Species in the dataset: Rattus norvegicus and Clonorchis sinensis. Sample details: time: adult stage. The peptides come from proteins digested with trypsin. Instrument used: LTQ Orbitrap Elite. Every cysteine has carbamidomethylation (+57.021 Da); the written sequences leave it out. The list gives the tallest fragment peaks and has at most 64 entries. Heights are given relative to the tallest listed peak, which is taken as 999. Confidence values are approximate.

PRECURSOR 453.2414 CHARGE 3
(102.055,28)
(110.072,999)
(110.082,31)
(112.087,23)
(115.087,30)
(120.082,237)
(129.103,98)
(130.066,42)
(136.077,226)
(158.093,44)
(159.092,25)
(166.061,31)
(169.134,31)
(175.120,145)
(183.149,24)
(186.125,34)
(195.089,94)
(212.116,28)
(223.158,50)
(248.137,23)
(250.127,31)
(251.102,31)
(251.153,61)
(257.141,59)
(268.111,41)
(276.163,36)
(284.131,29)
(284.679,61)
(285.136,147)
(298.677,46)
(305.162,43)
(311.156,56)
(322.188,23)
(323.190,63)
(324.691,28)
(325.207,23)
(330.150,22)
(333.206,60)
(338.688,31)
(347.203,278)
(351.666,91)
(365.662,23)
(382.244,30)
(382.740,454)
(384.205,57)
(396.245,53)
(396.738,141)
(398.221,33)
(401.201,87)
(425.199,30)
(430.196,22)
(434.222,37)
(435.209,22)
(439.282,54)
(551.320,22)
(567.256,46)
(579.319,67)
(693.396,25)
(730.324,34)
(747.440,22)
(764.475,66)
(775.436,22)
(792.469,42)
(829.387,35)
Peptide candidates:
1. HGKEDYVFHLL [0.40]
2. something unlisted [0.60]
Explained peaks:
382.244 → y3 +HLL
195.089 → b2 +HG
567.256 → b5 +KED
284.131 → b5++
730.324 → b6 +Y
365.662 → b6++
829.387 → b7 +V
434.222 → b4-H2O
384.205 → internal VFH
398.221 → internal FHL
430.196 → internal GKED
102.055 → imm(E)
110.072 → imm(H)
120.082 → imm(F)
136.077 → imm(Y)